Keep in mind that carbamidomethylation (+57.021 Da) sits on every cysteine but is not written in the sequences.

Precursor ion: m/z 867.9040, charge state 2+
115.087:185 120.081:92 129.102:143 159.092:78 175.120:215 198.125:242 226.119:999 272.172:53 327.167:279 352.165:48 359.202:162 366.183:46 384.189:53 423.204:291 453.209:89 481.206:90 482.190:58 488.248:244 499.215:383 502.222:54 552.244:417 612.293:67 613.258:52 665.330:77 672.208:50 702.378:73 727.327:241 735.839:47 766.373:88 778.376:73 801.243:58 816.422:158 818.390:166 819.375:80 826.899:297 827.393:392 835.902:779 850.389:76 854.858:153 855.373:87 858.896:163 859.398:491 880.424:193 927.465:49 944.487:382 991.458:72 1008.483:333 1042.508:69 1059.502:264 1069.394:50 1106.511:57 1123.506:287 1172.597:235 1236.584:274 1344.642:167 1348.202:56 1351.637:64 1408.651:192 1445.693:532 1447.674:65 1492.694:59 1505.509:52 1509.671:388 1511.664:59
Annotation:
y1 +R 175.12
y3 +TM[Oxidation] 423.20
y4 +E 552.24
y5 +I 665.33
y6 +T 766.37
y7 +N 880.42
y8 +Q 1008.48
y9 +D 1123.51
y10 +L 1236.58
y11 +D 1351.64
y12 +G 1408.65
y13 +T 1509.67
y14²⁺ +Q 819.38
b2 +PQ 226.12
b3 +T 327.17
b4 +G 384.19
b5 +D 499.22
b6 +L 612.29
b7 +D 727.33
b8 +Q 855.37
y3-CH4SO 359.20
y4-CH4SO 488.25
y6-CH4SO 702.38
y7-CH4SO 816.42
y8-CH4SO 944.49
y8-NH3 991.46
y9-CH4SO 1059.50
y10-CH4SO 1172.60
y12-CH4SO 1344.64
y13-CH4SO 1445.69
b4-H2O 366.18
b5-H2O 481.21
b5-NH3 482.19
a2 198.13
a8 827.39
precursor-CH4SO²⁺ 835.90
precursor-H2O²⁺ 858.90
precursor-NH3²⁺ 859.40
Match: PQTGDLDQNTIETM[Oxidation]R (99%)
Modifications: oxidation on M14
Calculated mass: 1733.7890 Da
Explained intensity: 81%
Bond coverage: 13 of 14
From protein: 72 kDa type IV collagenase (MMP2, P08253)
Protein positions: 84-98
Organism: Homo sapiens
Observed mass: 1733.793 Da
Residues the ladder does not order: T13-M14

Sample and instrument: Sampled organism(s): Homo sapiens. The method of fragmentation was HCD.